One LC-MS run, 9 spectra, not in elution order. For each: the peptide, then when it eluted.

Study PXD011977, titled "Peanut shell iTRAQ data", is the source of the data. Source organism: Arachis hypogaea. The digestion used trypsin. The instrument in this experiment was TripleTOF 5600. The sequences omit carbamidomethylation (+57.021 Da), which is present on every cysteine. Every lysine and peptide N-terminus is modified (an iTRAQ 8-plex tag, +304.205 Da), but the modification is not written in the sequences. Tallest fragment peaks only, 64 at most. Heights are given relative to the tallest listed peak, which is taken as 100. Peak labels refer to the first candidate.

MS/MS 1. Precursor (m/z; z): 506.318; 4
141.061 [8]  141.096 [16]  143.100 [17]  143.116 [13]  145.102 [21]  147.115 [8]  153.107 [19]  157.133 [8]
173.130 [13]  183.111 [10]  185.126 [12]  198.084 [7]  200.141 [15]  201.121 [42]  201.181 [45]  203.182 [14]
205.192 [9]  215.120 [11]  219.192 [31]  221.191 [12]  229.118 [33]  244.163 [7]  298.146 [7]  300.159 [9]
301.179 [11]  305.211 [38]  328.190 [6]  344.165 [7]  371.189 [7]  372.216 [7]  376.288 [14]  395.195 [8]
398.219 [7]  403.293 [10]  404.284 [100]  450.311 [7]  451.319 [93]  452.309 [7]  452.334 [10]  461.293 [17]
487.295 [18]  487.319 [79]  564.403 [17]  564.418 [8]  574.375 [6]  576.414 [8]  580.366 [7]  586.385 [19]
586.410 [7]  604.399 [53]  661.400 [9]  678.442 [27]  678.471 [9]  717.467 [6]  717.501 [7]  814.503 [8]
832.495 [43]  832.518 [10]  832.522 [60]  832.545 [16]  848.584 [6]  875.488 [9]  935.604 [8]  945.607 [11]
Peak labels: {"451.319": "y1 +K", "564.403": "y2 +L", "678.442": "y3 +N", "404.284": "b1 +V", "604.399": "b3 +TV", "832.518": "b5 +LD", "945.607": "b6 +L", "487.319": "b2-H2O", "586.385": "b3-H2O", "814.503": "b5-H2O", "376.288": "a1", "300.159": "internal DLA", "328.190": "internal VLD", "305.211": "cleaved tag"}
Leading candidate: VTVLDLAASGINLK
Probability correct: 99%
RT (min): 46.1

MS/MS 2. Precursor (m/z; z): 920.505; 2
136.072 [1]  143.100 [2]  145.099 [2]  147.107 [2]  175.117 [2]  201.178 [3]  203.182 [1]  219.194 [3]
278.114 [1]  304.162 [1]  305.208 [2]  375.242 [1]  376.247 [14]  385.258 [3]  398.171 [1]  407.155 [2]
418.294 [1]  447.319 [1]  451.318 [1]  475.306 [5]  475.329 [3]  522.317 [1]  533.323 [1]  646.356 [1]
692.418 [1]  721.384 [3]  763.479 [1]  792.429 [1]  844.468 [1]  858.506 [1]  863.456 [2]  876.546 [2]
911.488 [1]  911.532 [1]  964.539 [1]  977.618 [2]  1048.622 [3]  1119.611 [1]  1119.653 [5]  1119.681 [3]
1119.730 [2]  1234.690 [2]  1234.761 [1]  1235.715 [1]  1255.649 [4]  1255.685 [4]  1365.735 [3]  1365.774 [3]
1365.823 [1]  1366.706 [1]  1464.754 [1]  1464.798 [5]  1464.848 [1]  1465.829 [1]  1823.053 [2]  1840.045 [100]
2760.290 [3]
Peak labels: {"175.117": "y1 +R", "385.258": "y3 +PL", "522.317": "y4 +H", "692.418": "y6 +GL", "876.546": "y8 +IA", "1048.622": "y10 +AT", "1119.653": "y11 +A", "1234.690": "y12 +D", "1365.735": "y13 +M", "1464.798": "y14 +V", "376.247": "b1 +A", "721.384": "b4 +VMD", "792.429": "b5 +A", "863.456": "b6 +A", "447.319": "a2", "911.532": "precursor-H2O++", "1840.045": "precursor"}
Leading candidate: AVMDAATIAGLHPLR
Probability correct: 99%
RT (min): 31.0

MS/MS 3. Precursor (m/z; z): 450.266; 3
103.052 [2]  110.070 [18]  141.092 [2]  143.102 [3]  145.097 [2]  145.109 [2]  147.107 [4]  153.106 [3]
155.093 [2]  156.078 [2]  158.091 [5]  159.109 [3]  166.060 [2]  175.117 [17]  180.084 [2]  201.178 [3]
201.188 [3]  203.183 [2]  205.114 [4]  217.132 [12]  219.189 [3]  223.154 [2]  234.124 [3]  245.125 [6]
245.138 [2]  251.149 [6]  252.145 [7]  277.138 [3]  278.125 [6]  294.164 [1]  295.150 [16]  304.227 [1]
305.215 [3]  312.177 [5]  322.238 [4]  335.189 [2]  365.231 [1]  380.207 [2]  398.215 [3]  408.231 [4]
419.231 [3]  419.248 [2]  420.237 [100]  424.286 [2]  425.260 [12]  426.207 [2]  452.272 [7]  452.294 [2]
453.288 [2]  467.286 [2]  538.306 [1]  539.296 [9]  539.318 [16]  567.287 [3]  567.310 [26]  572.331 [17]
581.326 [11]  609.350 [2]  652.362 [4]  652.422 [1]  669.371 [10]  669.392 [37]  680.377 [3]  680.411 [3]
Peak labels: {"175.117": "y1 +R", "312.177": "y2 +H", "425.260": "y3 +L", "572.331": "y4 +F", "669.392": "y5 +P", "335.189": "y5++", "420.237": "b1 +D", "567.310": "b2 +F", "158.091": "y1-NH3", "295.150": "y2-NH3", "408.231": "y3-NH3", "652.362": "y5-NH3", "539.318": "a2", "223.154": "internal LH-CO", "251.149": "internal LH", "398.215": "internal FLH", "110.070": "immonium H"}
Leading candidate: DFLPFLHR
Probability correct: 99%
RT (min): 31.7

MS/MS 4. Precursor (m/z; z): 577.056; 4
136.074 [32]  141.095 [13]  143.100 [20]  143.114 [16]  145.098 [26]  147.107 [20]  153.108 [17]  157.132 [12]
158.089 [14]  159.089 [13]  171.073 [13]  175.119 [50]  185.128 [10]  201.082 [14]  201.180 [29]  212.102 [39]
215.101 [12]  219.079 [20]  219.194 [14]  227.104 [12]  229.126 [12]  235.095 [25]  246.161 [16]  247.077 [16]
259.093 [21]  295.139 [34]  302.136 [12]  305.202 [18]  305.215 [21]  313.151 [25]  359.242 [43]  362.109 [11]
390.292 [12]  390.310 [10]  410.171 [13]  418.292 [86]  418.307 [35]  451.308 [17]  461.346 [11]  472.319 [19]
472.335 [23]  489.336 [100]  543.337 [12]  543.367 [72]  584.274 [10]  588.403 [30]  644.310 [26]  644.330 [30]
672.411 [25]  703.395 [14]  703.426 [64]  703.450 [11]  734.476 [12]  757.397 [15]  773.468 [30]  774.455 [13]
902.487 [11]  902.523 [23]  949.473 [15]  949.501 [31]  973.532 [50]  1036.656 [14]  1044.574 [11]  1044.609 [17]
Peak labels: {"175.119": "y1 +R", "359.242": "y3 +IA", "472.319": "y4 +L", "543.367": "y5 +A", "672.411": "y6 +E", "902.487": "y8 +ET", "973.532": "y9 +A", "1044.574": "y10 +A", "418.292": "b1 +I", "489.336": "b2 +A", "588.403": "b3 +V", "703.426": "b4 +D", "949.501": "b6 +MD", "229.126": "y2-NH3", "390.310": "a1", "461.346": "a2", "157.132": "internal AL-CO", "185.128": "internal AL", "212.102": "internal PN", "215.101": "internal VD", "219.079": "internal DM-CO", "247.077": "internal DM", "295.139": "internal PNT-H2O", "302.136": "internal AET", "313.151": "internal PNT", "305.215": "cleaved tag"}
Leading candidate: IAVDMDPNTAAETEALIAR
Probability correct: 99%
RT (min): 37.5

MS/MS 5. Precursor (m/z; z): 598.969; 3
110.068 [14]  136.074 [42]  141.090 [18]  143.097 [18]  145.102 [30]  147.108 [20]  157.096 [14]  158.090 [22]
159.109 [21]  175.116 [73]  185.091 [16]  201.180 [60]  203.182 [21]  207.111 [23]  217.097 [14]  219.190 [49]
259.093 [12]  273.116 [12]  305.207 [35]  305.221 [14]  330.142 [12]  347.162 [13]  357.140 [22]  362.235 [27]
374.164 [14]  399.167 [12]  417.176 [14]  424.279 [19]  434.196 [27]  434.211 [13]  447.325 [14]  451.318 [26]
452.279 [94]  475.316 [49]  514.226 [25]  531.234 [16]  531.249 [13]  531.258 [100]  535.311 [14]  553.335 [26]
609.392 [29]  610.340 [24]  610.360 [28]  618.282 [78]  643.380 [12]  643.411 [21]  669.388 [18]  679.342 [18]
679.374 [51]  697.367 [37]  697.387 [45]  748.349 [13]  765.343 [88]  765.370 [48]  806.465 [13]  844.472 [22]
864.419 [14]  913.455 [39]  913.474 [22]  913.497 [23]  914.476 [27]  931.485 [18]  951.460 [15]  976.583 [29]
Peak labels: {"175.116": "y1 +R", "347.162": "y3 +GD", "434.196": "y4 +S", "531.249": "y5 +P", "618.282": "y6 +S", "765.343": "y7 +F", "864.419": "y8 +V", "951.460": "y9 +S", "452.279": "b1 +F", "553.335": "b2 +T", "610.360": "b3 +G", "697.387": "b4 +S", "931.485": "b6 +FS", "158.090": "y1-NH3", "273.116": "y2-NH3", "330.142": "y3-NH3", "417.176": "y4-NH3", "514.226": "y5-NH3", "535.311": "b2-H2O", "679.374": "b4-H2O", "913.474": "b6-H2O", "424.279": "a1", "669.388": "a4", "157.096": "internal SP-CO", "185.091": "internal SP", "357.140": "internal PSGD"}
Leading candidate: FTGSFSVFSPSGDR
Probability correct: 99%
RT (min): 35.1

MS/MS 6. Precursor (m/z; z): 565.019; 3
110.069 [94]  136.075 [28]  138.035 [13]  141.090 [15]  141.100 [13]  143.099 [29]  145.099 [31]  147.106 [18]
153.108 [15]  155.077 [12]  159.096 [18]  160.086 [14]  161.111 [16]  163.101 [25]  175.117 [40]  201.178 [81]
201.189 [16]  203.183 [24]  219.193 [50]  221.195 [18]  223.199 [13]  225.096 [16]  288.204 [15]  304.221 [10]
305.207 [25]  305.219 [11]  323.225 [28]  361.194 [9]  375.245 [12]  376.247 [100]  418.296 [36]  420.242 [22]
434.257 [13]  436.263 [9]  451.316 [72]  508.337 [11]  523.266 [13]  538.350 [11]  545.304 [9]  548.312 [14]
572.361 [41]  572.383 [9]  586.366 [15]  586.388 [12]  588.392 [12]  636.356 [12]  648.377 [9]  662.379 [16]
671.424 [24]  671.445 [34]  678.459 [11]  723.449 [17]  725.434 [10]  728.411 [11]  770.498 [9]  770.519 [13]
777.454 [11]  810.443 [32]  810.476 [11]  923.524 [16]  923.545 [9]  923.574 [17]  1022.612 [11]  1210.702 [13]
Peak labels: {"175.117": "y1 +R", "288.204": "y2 +L", "586.366": "y5 +QAV", "810.443": "y7 +SH", "923.545": "y8 +I", "1022.612": "y9 +V", "376.247": "b1 +A", "572.361": "b3 +PV", "671.445": "b4 +V", "770.498": "b5 +V", "110.069": "immonium H"}
Leading candidate: APVVVISHQAVLR
Probability correct: 99%
RT (min): 17.8

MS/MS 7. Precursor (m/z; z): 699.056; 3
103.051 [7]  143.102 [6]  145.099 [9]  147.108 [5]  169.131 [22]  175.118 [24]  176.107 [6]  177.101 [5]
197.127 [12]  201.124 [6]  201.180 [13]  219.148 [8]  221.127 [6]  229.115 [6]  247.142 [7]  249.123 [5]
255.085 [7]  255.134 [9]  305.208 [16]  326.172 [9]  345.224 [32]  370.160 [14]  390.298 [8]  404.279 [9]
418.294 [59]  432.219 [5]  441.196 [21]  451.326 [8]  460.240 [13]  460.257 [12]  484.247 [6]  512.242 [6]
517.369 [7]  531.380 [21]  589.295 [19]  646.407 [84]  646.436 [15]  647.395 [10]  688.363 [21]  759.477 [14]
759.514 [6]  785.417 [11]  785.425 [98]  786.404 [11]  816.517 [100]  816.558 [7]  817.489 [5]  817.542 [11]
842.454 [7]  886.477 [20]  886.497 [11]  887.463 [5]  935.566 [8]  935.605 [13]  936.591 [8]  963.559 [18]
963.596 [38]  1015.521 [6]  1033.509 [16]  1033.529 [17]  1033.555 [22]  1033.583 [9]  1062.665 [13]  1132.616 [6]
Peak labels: {"175.118": "y1 +R", "345.224": "y3 +AV", "460.257": "y4 +D", "589.295": "y5 +E", "688.363": "y6 +V", "785.417": "y7 +P", "886.477": "y8 +T", "1033.529": "y9 +F", "1132.616": "y10 +V", "418.294": "b1 +L", "531.380": "b2 +I", "646.407": "b3 +D", "759.477": "b4 +L", "816.517": "b5 +G", "963.596": "b6 +F", "1062.665": "b7 +V", "1015.521": "y9-H2O", "390.298": "a1", "197.127": "internal PV", "221.127": "internal FT-CO", "249.123": "internal FT", "326.172": "internal PVE", "441.196": "internal PVED"}
Leading candidate: LIDLGFVFTPVEDAVR
Probability correct: 99%
RT (min): 59.0

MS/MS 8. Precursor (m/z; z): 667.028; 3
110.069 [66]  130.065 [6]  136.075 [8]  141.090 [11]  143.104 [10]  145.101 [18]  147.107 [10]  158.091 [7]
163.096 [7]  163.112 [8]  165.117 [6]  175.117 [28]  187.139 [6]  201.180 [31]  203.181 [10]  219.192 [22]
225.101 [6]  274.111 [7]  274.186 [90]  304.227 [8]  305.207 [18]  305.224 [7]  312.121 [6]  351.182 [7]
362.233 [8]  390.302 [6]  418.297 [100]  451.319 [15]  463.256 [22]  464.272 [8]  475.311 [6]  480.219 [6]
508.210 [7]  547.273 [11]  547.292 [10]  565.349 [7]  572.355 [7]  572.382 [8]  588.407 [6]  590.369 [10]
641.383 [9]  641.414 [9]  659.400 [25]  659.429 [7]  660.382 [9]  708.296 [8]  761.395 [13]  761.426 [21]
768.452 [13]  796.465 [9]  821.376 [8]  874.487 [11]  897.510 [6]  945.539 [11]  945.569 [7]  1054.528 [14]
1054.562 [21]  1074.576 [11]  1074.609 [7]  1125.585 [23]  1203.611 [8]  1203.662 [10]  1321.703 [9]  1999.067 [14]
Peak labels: {"175.117": "y1 +R", "274.186": "y2 +V", "547.292": "y5 +GTD", "761.426": "y7 +TI", "874.487": "y8 +L", "945.539": "y9 +A", "1074.576": "y10 +E", "1203.611": "y11 +E", "418.297": "b1 +L", "572.382": "b3 +PG", "659.400": "b4 +S", "796.465": "b5 +H", "463.256": "b6++ +E", "1054.562": "b7 +E", "1125.585": "b8 +A", "158.091": "y1-NH3", "464.272": "y9-H2O++", "641.383": "b4-H2O", "1321.703": "b10-H2O", "390.302": "a1", "1999.067": "precursor", "110.069": "immonium H"}
Leading candidate: LPGSHEEALTIGTDVR
Probability correct: 99%
RT (min): 18.2

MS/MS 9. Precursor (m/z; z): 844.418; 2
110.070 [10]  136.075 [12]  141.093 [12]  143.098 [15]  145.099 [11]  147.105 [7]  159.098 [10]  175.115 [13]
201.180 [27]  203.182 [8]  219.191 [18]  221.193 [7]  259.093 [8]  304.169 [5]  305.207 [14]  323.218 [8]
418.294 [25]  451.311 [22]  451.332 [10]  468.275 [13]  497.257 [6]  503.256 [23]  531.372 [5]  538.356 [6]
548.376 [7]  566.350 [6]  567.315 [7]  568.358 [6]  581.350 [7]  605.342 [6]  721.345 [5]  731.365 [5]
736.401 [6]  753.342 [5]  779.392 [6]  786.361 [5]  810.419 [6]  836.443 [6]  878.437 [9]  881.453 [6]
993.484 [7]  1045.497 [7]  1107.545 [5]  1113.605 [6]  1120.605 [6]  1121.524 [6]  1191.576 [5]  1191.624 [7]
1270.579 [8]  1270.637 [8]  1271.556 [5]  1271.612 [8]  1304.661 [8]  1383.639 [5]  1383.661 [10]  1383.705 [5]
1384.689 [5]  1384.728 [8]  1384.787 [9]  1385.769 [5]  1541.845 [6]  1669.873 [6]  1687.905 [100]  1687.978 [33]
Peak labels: {"175.115": "y1 +R", "503.256": "y4 +AQE", "731.365": "y6 +ID", "878.437": "y7 +F", "1270.579": "y10 +YND", "418.294": "b1 +I", "581.350": "b2 +Y", "810.419": "b4 +ND", "1384.689": "b9", "136.075": "immonium Y"}
Leading candidate: IYNDFIDAQER
Probability correct: 99%
RT (min): 30.0